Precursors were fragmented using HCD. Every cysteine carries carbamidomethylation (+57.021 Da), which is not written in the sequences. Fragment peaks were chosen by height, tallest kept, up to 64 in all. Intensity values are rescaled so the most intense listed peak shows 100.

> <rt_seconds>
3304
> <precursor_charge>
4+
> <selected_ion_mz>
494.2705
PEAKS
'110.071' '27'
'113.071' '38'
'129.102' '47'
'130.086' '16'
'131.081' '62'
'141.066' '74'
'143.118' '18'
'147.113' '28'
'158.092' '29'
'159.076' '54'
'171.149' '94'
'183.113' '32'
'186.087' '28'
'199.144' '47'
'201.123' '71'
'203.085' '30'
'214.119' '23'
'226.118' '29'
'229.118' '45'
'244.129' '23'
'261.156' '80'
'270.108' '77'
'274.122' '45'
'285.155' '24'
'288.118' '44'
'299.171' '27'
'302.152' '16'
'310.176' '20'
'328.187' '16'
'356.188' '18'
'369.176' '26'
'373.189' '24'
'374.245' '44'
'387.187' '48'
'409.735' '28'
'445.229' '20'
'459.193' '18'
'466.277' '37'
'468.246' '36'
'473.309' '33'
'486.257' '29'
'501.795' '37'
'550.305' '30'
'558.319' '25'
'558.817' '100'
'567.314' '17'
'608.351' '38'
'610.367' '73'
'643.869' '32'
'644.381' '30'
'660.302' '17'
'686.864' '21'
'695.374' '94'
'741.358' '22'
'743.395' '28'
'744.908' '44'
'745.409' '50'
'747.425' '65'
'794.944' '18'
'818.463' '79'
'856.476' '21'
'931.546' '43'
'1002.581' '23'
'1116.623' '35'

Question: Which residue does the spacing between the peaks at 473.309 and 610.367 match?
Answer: The interval measures 137.058 and matches histidine (H), residue mass 137.059.

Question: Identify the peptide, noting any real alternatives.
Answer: TEVVVCAVNALAHHVLNK, probability 85% or TVEVVCAVNALAHHVLNK, probability 15%
The order of two neighbouring residues is in doubt.

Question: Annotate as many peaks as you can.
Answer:
110.071 immonium H
129.102 y1-H2O+
130.086 y1-NH3+
131.081 y2++
147.113 y1+
244.129 y2-NH3+
261.156 y2+
285.155 AVN internal
299.171 NAL internal
310.176 EVV-H2O internal
328.187 EVV internal
409.735 y7++
445.229 AHHV internal
466.277 y8++
473.309 y4+
501.795 y9++
550.305 y10-NH3++
558.817 y10++
608.351 y11++
610.367 y5+
643.869 y12++
741.358 b7-H2O+
747.425 y6+
818.463 y7+
931.546 y8+
1002.581 y9+
1116.623 y10+

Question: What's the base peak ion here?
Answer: What appears at m/z 558.817 is y10++, namely the last 10 residues (NALAHHVLNK), charge 2+.

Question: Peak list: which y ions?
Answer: y1, y2, y4, y5, y6, y7, y8, y9, y10, y11 and y12.

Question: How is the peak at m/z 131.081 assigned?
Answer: That's y2++ at m/z 131.081, in other words the last 2 residues (NK), charge 2+.

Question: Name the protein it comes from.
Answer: Mitochondrial enolase superfamily member 1 (ENOSF1, Q7L5Y1), residues 62 to 79.